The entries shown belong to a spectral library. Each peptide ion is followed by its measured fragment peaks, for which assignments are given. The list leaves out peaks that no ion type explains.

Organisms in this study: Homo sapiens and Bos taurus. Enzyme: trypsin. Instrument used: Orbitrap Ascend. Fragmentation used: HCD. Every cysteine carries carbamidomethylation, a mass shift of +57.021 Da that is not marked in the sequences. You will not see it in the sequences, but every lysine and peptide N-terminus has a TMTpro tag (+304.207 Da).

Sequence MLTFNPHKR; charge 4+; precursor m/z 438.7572
158.094	5	y1-NH3
175.118	21	y1
262.115	6	internal FN
281.179	13	y4 3+
304.216	10	y2 2+
305.210	36	cleaved tag
372.740	7	y3 2+
408.257	13	a1
412.756	6	y4-NH3 2+
421.266	94	y4 2+
434.252	15	parent-H2O 4+
436.249	100	b1
478.288	58	y5 2+
549.336	50	b2
551.822	79	y6 2+
602.344	52	y7 2+
650.383	42	b3
Probability: 0.99

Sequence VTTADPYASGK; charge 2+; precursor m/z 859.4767
305.213	15	cleaved tag
404.279	32	b1
451.316	11	y1
505.328	11	b2
508.341	14	y2
595.370	21	y3
606.370	8	b3
666.407	15	y4
677.406	15	b4
792.434	95	b5
829.456	7	y5
850.464	18	parent-H2O 2+
926.519	100	y6
1041.532	11	y7
Probability: 0.99

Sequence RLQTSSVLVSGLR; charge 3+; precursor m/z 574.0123
158.092	40	y1-NH3
175.118	100	y1
432.249	45	y4
538.827	44	b7 2+
568.004	85	parent-H2O 3+
644.396	64	y6
707.917	46	b11-H2O 2+
716.919	57	b11 2+
830.513	50	y8
917.549	39	y9
Probability: 0.99